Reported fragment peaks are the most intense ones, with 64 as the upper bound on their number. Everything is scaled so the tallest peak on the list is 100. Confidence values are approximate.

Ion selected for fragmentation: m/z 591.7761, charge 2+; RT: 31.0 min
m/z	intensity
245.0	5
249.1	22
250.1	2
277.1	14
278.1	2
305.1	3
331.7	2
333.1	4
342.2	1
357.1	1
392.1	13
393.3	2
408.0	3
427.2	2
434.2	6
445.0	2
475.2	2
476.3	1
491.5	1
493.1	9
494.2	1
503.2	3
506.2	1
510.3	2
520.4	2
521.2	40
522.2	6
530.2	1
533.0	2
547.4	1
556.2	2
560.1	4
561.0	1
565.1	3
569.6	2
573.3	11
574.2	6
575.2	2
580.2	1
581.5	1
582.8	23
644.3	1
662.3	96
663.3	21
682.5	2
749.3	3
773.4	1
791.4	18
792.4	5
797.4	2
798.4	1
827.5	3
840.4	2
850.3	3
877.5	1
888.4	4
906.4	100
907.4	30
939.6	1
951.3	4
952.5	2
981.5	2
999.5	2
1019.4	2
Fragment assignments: {"249.1": "a2", "277.1": "b2", "331.7": "y6++", "333.1": "y3", "392.1": "b3", "393.3": "b3 M+1", "434.2": "y4", "493.1": "a4", "503.2": "b4-H2O", "510.3": "y9++", "521.2": "b4", "522.2": "b4 M+1", "565.1": "y5", "582.8": "parent-H2O++", "662.3": "y6", "663.3": "y6 M+1", "749.3": "b6", "791.4": "y7", "792.4": "y7 M+1", "850.3": "b7", "888.4": "y8-H2O", "906.4": "y8", "907.4": "y8 M+1", "951.3": "b8", "952.5": "b8 M+1", "1019.4": "y9"}
Possible peptides:
#1 YLDEPMTTGR, probability 99%
PTMs: none
Calculated mass: 1181.5387 Da
Precursor mass error: -0.9 ppm
Cleavages seen: 8 of 9
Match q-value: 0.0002

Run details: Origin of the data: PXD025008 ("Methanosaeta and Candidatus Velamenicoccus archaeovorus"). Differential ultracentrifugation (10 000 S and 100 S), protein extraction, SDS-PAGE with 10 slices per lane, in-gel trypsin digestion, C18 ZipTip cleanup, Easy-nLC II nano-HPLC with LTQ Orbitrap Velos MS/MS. The sample: run type: fraction series; organism: Methanosaeta and Candidatus Velamenicoccus archaeovorus (enrichment culture); material: cells; medium: methanogenic medium with limonene as carbon source; extract: 10 000 S pellet (10kS cells); fraction: gel slice 01. Digestion of the proteins employed trypsin. Which instrument and fragmentation? LTQ Orbitrap Velos and CID. Fragments were measured at unit resolution, so match them within 0.5 m/z.